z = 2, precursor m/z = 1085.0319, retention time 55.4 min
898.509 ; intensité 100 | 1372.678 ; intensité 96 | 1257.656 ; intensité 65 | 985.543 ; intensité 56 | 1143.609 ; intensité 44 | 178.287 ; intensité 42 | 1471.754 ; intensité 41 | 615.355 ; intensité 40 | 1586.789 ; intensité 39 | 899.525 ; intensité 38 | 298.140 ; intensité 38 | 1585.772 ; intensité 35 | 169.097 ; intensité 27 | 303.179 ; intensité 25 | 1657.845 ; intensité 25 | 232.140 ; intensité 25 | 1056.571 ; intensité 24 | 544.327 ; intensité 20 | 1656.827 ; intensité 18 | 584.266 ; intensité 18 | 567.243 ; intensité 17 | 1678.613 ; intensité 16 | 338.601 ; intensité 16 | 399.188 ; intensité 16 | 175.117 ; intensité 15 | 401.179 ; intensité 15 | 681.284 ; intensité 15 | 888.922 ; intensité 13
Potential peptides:
* PAETNANVDNSASPSVAQLAGR | high
Monoisotopic mass: 2168.0458 Da; Error: +1.6 ppm; Matched intensity: 84%; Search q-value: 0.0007; Organism: Homo sapiens; Measured neutral mass: 2168.049 Da
Peak assignments:
ion	m/z
b2	169.097
y1	175.117
y2	232.140
b3	298.140
y3	303.179
b4	399.188
int TNAN	401.179
y5	544.327
b6-NH3	567.243
b6	584.266
y6	615.355
b7-NH3	681.284
y9	898.509
y10	985.543
y11	1056.571
y12	1143.609
y13	1257.656
y14	1372.678
y15	1471.754
y16	1585.772
y16 iso1	1586.789
y17	1656.827

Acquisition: Sample organism: Homo sapiens. Sample details: strain: OSU-CLL; material: cells; treatment: alkyne-tagged analog 19; time: 2 h; extract: click-chemistry biotin azide streptavidin pull-down, tryptic digest. The digesting enzyme was trypsin. The measurements used Orbitrap Fusion Lumos as the mass spectrometer and HCD for fragmentation.